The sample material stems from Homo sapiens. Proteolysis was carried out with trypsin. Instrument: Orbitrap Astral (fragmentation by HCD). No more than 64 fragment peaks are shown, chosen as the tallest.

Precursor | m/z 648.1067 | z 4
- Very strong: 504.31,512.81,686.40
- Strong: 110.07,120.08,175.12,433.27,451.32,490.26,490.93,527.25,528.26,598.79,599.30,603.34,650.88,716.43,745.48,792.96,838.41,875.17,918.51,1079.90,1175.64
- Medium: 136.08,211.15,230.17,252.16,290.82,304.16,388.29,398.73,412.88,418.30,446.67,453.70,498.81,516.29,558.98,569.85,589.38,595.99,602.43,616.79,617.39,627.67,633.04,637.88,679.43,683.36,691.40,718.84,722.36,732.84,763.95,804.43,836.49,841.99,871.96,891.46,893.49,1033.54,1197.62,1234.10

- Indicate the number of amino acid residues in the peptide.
  The peptide is 21 residues long.

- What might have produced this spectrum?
  [+304.2071]-LLALDGHLYAVGGEC[+57.0215]LLSVER, secure, 99%

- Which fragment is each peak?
    686.40 b10^2+
  512.81 b7^2+
  490.26 y4
  650.88 b9^2+
  716.43 y6
  603.34 y5
  792.96 b13^2+
  175.12 y1
  110.07 H immonium
  418.30 b1
  136.08 Y immonium
  304.16 y2

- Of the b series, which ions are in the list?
  b1, b7, b9, b10 and b13.

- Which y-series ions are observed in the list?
  y1, y2, y4, y5 and y6.

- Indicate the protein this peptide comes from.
  Kelch repeat and BTB domain-containing protein 11 (KBTBD11, O94819), residues 407 to 427.

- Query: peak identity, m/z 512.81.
  The annotation at m/z 512.81 is b7^2+, which stands for the first 7 residues (LLALDGH), charge 2+.